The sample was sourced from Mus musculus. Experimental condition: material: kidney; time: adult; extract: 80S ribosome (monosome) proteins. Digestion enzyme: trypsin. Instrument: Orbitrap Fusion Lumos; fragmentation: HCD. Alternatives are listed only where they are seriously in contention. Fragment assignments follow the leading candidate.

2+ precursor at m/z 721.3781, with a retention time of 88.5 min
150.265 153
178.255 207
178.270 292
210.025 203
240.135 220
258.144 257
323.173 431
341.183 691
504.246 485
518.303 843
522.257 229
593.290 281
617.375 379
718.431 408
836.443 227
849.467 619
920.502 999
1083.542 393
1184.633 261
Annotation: 518.303 (y4); 617.375 (y5); 718.431 (y6); 849.467 (y7); 920.502 (y8); 1184.633 (y10); 258.144 (b2); 522.257 (b4); 593.290 (b5); 240.135 (b2-H2O); 341.183 (b3-H2O); 504.246 (b4-H2O)
Peptide: (carb)-LTTYAMTVPFVR
Est. probability: 90%
Close rivals: n/a
Formula: C66H104N16O18S; Theoretical neutral mass: 1440.7435 Da; Mass error: -1.3 ppm; Share of listed intensity explained: 75%; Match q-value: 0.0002; Residues whose order the peaks leave open: L1-T2, T3-Y4, P9-R12